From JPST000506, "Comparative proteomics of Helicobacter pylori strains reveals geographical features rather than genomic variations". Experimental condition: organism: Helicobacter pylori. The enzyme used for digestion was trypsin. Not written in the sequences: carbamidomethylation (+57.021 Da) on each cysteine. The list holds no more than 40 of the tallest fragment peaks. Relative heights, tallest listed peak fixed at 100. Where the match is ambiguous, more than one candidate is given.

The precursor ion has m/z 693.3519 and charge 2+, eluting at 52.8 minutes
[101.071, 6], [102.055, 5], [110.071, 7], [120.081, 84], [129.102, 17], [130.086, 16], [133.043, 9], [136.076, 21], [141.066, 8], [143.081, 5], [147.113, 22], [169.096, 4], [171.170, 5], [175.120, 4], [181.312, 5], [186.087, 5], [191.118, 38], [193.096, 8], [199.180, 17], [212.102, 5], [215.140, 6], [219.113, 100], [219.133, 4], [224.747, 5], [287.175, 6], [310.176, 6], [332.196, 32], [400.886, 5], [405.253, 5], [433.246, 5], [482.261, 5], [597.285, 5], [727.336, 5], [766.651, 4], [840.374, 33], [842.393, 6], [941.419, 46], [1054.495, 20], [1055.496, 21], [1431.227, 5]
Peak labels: 147.11: y1, 310.18: y2, 482.26: y4, 597.29: y5, 840.37: y8, 941.42: y9, 1054.50: y10, 219.11: b2, 332.20: b3, 129.10: y1-H2O, 130.09: y1-NH3, 191.12: a2, 215.14: LT internal, 102.06: immonium E, 120.08: immonium F, 136.08: immonium Y, 1055.50: y10 iso1
Call: FAILTGGEDTAYK [high]
Mods: none
Formula: C63H96N14O21
Theoretical neutral mass: 1384.6874 Da